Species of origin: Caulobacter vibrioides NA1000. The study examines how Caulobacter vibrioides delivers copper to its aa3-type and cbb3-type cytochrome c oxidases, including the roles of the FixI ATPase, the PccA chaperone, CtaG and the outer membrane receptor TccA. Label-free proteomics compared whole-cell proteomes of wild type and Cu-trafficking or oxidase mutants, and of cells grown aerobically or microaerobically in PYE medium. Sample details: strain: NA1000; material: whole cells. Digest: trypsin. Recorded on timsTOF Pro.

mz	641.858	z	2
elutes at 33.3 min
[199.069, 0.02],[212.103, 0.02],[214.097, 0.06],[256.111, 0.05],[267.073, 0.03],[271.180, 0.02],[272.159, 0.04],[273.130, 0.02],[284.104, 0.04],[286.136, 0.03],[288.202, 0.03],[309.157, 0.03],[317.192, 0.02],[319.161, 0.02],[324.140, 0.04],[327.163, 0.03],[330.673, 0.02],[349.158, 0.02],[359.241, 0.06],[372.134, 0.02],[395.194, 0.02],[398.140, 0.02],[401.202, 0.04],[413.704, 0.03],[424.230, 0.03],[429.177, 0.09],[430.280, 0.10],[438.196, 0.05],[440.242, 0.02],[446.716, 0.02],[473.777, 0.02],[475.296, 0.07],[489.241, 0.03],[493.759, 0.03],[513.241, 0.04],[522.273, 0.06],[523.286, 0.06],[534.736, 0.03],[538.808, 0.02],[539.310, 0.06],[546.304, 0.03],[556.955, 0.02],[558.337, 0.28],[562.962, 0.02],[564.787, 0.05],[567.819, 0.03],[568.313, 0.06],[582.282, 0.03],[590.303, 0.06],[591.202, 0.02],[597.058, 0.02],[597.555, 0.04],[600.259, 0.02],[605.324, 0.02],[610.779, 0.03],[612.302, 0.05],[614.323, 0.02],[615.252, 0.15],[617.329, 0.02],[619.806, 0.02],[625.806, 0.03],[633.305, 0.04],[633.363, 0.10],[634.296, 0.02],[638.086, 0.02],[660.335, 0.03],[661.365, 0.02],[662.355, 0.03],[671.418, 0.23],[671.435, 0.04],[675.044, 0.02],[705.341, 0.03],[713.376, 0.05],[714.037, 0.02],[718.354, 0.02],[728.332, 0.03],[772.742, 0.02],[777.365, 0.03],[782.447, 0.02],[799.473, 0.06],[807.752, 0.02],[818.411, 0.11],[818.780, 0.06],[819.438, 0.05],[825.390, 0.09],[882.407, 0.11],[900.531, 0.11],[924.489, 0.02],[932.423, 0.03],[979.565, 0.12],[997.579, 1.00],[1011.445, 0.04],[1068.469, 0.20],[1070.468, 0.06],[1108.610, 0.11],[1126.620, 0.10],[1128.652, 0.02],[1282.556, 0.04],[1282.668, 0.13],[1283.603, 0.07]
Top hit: GVEPTQIQAALR
ID confidence: 99%
Molecular formula: C55H95N17O18
Theoretical neutral mass: 1281.7041 Da
Bond coverage: 10 of 11
Organism: Caulobacter vibrioides
Neutral mass: 1281.701 Da
Order not shown by the fragments: G1-V2
What each peak is: 271.180 (y2-NH3), 286.136 (b3), 288.202 (y2), 359.241 (y3), 430.280 (y4), 558.337 (y5), 568.313 (int. PTQIQ), 612.302 (b6), 671.418 (y6), 782.447 (y7-NH3), 799.473 (y7), 900.531 (y8), 924.489 (b9), 979.565 (y9-H2O), 997.579 (y9), 1108.610 (b11), 1126.620 (y10)